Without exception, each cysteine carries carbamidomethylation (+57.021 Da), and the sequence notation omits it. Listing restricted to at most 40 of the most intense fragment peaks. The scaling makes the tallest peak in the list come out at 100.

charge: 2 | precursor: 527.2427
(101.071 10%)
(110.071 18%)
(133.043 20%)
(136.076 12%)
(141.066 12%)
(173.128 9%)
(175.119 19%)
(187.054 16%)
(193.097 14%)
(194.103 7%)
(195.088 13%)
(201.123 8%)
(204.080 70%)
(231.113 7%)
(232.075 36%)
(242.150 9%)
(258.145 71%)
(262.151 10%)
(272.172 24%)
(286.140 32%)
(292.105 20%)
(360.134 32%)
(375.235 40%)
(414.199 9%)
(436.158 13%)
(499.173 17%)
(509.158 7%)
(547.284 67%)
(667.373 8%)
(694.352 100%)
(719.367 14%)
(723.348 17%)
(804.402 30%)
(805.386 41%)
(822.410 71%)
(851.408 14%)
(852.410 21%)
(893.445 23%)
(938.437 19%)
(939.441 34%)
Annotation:
- y1 +R, 175.119
- y2 +S, 262.151
- y3 +I, 375.235
- y5 +GD, 547.284
- y6 +F, 694.352
- y7 +Q, 822.410
- y8 +A, 893.445
- b2 +CA, 232.075
- b3 +Q, 360.134
- y7-H2O, 804.402
- y7-NH3, 805.386
- a1, 133.043
- a2, 204.080
- internal IS-CO, 173.128
- internal IS, 201.123
- internal GDI, 286.140
- immonium Q, 101.071
Call: CAQFGDISR (near certain, 99%)
PTMs: only the fixed ones; Monoisotopic mass: 1052.4709 Da; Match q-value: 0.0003; Source protein: MKI67 FHA domain-interacting nucleolar phosphoprotein (Nifk, Q91VE6); Position in protein: 67-75; Protein's organism: Mus musculus; Peptide ends: one end was not made by the enzyme; Stretches of unproven order: G5-D6

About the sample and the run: The sample material stems from Mus musculus. The sample: strain: EGFP-SSC cell line; material: spermatogonial stem cell lysate; treatment: H3K9me2 peptide bait; time: 48 h differentiation co-culture; extract: biotin-streptavidin peptide pull-down, on-bead digest. The protease used was trypsin. The instrument was Orbitrap Fusion Lumos. Fragments with a clear isotope pattern were recalculated as singly charged ions.